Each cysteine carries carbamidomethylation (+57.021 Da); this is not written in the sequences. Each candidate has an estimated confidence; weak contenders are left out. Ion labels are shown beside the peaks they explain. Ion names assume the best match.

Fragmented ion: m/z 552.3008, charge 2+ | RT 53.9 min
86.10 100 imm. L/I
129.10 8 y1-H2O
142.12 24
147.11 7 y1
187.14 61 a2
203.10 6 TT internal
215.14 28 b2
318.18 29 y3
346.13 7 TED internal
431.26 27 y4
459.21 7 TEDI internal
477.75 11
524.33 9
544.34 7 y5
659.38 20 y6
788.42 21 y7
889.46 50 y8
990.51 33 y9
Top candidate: ITTEDIIGNK
How sure: high
Molecular formula: C47H82N12O18
Precursor mass error: +0.0 ppm
Share of listed intensity explained: 91%
Bond coverage: 8 of 9
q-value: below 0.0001
Precursor neutral mass: 1102.587 Da
Residues whose order the peaks leave open: G8-N9

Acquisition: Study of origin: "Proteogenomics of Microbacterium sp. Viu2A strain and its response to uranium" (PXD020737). This sample is of Microbacterium sp. origin. Recorded for this sample: strain: Viu2A. Proteins were digested with trypsin. The mass spectrometer was Q Exactive HF.